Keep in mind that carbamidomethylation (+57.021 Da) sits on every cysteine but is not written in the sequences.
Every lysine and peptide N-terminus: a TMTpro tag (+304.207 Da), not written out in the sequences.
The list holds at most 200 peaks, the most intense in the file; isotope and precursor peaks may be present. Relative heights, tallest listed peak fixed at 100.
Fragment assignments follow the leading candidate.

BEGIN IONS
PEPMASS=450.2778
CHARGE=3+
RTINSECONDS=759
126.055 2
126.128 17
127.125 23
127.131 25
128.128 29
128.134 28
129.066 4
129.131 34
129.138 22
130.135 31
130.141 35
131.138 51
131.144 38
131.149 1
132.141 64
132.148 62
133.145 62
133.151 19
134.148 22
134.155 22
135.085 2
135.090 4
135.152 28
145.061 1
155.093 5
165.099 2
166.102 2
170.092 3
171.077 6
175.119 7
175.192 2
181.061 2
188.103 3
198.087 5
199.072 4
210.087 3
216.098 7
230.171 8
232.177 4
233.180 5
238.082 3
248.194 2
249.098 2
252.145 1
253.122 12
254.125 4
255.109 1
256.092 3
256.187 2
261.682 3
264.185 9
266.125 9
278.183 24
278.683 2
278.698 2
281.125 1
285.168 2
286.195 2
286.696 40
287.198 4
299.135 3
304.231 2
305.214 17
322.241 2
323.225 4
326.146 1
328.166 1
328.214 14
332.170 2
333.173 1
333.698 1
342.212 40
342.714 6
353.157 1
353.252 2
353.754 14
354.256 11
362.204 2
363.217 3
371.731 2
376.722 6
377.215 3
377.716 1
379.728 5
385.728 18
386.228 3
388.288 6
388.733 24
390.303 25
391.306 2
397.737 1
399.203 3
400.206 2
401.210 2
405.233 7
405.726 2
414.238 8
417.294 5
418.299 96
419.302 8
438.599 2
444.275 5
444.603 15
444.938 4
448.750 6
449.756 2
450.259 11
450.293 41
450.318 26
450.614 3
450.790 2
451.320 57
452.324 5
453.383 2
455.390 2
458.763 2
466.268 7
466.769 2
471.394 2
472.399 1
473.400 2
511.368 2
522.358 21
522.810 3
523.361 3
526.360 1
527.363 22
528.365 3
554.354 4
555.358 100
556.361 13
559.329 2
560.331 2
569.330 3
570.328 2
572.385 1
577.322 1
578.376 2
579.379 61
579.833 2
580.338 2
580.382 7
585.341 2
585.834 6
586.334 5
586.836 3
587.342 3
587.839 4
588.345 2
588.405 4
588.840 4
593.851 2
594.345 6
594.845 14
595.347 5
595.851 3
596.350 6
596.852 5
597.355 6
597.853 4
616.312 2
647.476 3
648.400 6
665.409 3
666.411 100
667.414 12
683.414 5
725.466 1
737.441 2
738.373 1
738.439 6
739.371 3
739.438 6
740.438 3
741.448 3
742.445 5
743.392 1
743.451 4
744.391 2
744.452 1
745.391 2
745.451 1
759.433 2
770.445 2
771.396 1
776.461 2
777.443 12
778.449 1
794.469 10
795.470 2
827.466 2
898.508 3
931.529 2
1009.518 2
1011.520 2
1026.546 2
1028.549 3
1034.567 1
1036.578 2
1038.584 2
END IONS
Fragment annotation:
y2: 522.358
y2 2+: 261.682
y3: 579.379
y4: 666.411
y5: 794.469
y5 2+: 397.737
y6: 931.529
y6 2+: 466.268
b1: 418.299
b2: 555.358
b2 2+: 278.183
b3: 683.414
b3 2+: 342.212
b4: 770.445
b4 2+: 385.728
b5: 827.466
b5 2+: 414.238
b6: 898.508
y4-H2O: 648.400
y5-H2O: 776.461
y5-NH3: 777.443
y5-H2O 2+: 388.733
b3-H2O: 665.409
b3-NH3 2+: 333.698
b4-H2O 2+: 376.722
b4-NH3 2+: 377.215
b5-H2O 2+: 405.233
b5-NH3 2+: 405.726
a1: 390.303
a2: 527.363
p-H2O 3+: 444.275
p-NH3 3+: 444.603
internal GA: 129.066
internal SG: 145.061
internal QS-CO: 188.103
internal QS-H2O: 198.087
internal QS: 216.098
internal HQ: 266.125
internal HQS: 353.157
intact tag: 305.214
tag reporter: 126.128
tag reporter: 127.125
tag reporter: 127.131
tag reporter: 128.128
tag reporter: 128.134
tag reporter: 129.131
tag reporter: 129.138
tag reporter: 130.135
tag reporter: 130.141
tag reporter: 131.138
tag reporter: 131.144
tag reporter: 131.149
tag reporter: 132.141
tag reporter: 132.148
tag reporter: 133.145
tag reporter: 133.151
tag reporter: 134.148
tag reporter: 134.155
tag reporter: 135.152
b2 2+ iso1: 278.683
b3 2+ iso1: 342.714
b4-NH3 2+ iso1: 377.716
b4 2+ iso1: 386.228
a1 iso1: 391.306
b1 iso1: 419.302
p-NH3 3+ iso1: 444.938
y6 2+ iso1: 466.769
y2 iso1: 523.361
a2 iso1: 528.365
b2 iso1: 556.361
y3 iso1: 580.382
y4 iso1: 667.414
y5-NH3 iso1: 778.449
y5 iso1: 795.470
Ranking:
1) IHQSGAK (secure)
Error: -0.3 ppm | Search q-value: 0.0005 | Protein's organism: Mus musculus

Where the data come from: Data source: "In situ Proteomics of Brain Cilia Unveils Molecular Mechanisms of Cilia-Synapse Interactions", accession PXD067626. The sample was taken from Mus musculus. Experimental condition: extract: streptavidin-enriched biotinylated proteins; fraction: fraction 8. Digest: trypsin. Fragmentation used: HCD.